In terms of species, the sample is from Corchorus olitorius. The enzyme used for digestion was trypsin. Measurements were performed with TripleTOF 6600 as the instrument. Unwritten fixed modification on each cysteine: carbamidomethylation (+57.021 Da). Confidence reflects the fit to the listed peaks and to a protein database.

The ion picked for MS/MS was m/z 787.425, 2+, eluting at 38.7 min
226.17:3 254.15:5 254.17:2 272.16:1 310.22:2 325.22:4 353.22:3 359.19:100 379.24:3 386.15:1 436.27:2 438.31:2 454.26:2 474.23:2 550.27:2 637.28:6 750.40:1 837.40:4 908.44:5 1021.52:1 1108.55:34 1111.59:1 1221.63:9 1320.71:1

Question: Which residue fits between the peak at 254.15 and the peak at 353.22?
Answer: The residue mass of valine (V) is 99.07, which matches the gap of 99.07.

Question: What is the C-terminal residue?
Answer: Lysine (K)

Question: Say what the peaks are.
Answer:
y3 359.19
y4 474.23
y5 637.28
y7 837.40
y8 908.44
y9 1021.52
y10 1108.55
y11 1221.63
y12 1320.71
b3 254.15
b4 353.22
a4 325.22
SLA internal 272.16

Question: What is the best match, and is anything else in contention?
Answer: VGPVISLASIYDPDK
Confidence: 0.99

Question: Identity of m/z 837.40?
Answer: The m/z 837.40 peak is y7, meaning the last 7 residues (SIYDPDK), charge 1+.

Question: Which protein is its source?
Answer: Amine oxidase (COLO4_38071, A0A1R3FX83), residues 272 to 286.

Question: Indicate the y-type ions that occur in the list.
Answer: y3, y4, y5, y7, y8, y9, y10, y11 and y12.